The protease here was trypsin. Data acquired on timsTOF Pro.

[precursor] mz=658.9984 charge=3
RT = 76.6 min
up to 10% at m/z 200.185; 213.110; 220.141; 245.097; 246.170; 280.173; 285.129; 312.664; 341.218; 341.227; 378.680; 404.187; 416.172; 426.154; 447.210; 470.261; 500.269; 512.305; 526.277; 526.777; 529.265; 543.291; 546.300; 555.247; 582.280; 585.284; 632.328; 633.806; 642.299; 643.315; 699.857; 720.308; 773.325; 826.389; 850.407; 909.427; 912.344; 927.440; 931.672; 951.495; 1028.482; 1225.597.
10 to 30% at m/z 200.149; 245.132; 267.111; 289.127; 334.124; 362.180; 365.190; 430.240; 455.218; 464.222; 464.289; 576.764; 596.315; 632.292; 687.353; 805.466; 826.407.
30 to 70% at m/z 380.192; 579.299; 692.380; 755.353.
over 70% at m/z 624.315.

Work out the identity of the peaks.
579.299 y5 | 692.380 y6 | 805.466 y7 | 267.111 b2 | 380.192 b3 | 624.315 b5 | 312.664 b5(2+) | 755.353 b6 | 826.389 b7 | 927.440 b8 | 464.222 b8(2+) | 362.180 b3-H2O | 909.427 b8-H2O | 455.218 b8-H2O(2+) | 576.764 b10-H2O(2+) | 596.315 a5 | 245.132 internal IM | 334.124 internal MAM | 341.218 internal NII | 447.210 internal IMAM | 470.261 internal ENII

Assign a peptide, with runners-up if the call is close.
1. HELPFMATENIIMAMVK 0.99

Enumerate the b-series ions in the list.
b2, b3, b5, b6, b7 and b8.

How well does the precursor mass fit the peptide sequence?
Against the calculated m/z of 658.9998, the error is -2.2 ppm.

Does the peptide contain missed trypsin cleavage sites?
No.

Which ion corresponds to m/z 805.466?
The peak at m/z 805.466 is y7: the last 7 residues (IIMAMVK), charge 1+.